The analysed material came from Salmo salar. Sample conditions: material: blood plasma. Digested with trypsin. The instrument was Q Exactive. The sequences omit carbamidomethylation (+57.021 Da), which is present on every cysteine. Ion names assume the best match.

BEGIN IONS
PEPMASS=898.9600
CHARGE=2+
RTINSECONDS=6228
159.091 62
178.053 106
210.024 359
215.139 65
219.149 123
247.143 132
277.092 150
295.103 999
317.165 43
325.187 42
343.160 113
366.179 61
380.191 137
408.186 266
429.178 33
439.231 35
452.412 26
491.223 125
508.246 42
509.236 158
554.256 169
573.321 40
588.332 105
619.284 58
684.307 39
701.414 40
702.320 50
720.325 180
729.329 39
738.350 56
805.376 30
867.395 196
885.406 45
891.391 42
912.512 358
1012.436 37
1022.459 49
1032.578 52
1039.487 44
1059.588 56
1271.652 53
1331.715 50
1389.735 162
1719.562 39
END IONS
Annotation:
y(5)+ 588.332
y(6)+ +I 701.414
y(8)+ +PN 912.512
y(9)+ +F 1059.588
y(12)+ +TQT 1389.735
b(2)+ +(+27.99)-EH 295.103
b(3)+ +I 408.186
b(4)+ +T 509.236
b(6)+ +QT 738.350
b(7)+ +F 885.406
y(11)-NH3+ 1271.652
b(2)-H2O+ 277.092
b(4)-H2O+ 491.223
b(5)-H2O+ 619.284
b(6)-H2O+ 720.325
b(7)-H2O+ 867.395
a(3)+ 380.191
internal-IT 215.139
internal-PNI 325.187
internal-IND 343.160
internal-PNIN 439.231
internal-PNIND 554.256
Best match: (+27.99)-EHITQTFPNINDLVK, 85%
Mods: formylation on the N-terminus | Molecular formula: C80H125N21O26 | Theoretical neutral mass: 1795.9105 Da | Matched intensity: 70% | Bond coverage: 7 of 14 | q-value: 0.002 | Precursor neutral mass: 1795.905 Da | Order not shown by the fragments: E1-H2, Q5-T6, P8-N9, N11-K15